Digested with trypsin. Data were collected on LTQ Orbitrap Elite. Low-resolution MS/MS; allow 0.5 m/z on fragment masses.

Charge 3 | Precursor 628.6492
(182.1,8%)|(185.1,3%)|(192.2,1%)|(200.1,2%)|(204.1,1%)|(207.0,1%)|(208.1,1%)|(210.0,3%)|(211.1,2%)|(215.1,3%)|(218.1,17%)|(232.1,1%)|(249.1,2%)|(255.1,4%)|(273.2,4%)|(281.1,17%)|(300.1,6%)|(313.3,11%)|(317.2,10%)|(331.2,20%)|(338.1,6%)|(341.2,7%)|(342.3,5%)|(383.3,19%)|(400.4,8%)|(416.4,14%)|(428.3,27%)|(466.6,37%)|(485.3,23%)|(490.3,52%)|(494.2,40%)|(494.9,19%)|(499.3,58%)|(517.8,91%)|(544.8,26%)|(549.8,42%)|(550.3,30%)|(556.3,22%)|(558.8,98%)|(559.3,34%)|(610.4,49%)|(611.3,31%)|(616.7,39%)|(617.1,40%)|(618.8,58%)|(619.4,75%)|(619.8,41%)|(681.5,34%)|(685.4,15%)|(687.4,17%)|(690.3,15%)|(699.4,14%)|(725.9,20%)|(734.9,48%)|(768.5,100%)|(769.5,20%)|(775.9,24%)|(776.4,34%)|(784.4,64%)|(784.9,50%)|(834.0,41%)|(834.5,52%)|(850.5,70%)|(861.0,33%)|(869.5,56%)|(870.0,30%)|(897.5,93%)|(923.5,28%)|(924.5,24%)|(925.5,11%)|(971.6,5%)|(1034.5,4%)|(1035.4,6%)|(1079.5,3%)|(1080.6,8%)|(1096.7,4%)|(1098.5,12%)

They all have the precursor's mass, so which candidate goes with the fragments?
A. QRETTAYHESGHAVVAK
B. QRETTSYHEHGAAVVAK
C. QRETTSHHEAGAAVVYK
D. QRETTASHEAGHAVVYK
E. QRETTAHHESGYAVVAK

(A)

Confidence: confident, 99%
Matched peaks: 768.5 = y8, 558.8 = b9++, 897.5 = y9, 517.8 = y10++, 850.5 = b7, 784.4 = b14++, 869.5 = b16++, 734.9 = b13++, 834.0 = b15++, 494.2 = b8++, 681.5 = y7, 775.9 = b14-NH3++ or b14-H2O++, 556.3 = b15+++, 769.5 = y8 iso1, 725.9 = b13-H2O++, 687.4 = b6, 218.1 = y2, 685.4 = y13++, 690.3 = b12-H2O++, 699.4 = b12++, 416.4 = y4, 1098.5 = b9-H2O, 317.2 = y3, 341.2 = y7++, 1034.5 = y10, 200.1 = y2-H2O